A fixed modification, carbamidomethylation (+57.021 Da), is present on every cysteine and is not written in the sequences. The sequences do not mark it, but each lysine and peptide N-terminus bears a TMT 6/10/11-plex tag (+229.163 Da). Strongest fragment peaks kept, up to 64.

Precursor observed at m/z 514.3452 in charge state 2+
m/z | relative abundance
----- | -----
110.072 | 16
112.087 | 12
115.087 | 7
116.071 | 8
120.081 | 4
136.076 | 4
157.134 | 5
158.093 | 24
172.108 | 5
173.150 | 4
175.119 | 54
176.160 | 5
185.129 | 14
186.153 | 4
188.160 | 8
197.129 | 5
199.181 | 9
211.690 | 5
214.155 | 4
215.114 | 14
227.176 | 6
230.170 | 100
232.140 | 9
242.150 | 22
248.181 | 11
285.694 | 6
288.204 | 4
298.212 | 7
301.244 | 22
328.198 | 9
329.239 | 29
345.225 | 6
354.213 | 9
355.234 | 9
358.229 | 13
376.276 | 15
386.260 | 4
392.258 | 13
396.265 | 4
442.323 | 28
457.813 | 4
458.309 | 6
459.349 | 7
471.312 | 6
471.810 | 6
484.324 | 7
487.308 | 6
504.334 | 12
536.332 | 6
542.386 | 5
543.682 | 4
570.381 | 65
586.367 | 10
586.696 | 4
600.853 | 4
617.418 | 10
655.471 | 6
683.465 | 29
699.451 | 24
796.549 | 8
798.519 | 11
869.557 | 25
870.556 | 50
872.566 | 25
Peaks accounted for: 230.17 is intact tag, 570.38 is b3, 175.12 is y1, 329.24 is b1, 683.47 is b4, 442.32 is b2, 699.45 is y6, 158.09 is y1-NH3, 301.24 is a1, 215.11 is y2-NH3, 112.09 is imm R-NH3, 586.37 is y5, 355.23 is internal-IQI, 232.14 is y2, 328.20 is y3-NH3, 796.55 is b5, 458.31 is y4, 345.23 is y3, 655.47 is a4, 542.39 is a3
Proposed peptides:
  VIQILGR, confident
Elemental formula: C44[13C]4H87N12[15N]O11; Monoisotopic mass: 1026.6753 Da; Explained intensity: 53%; Backbone bonds with an ion: 6 of 6; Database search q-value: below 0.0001; Precursor neutral mass: 1026.676 Da; Order not shown by the fragments: none

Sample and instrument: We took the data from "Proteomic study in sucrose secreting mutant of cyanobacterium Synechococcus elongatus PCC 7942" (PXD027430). Organism(s): Synechococcus elongatus PCC 7942 = FACHB-805. Recorded for this sample: strain: PCC 7942. Cleaved with trypsin. The instrument was Q Exactive HF.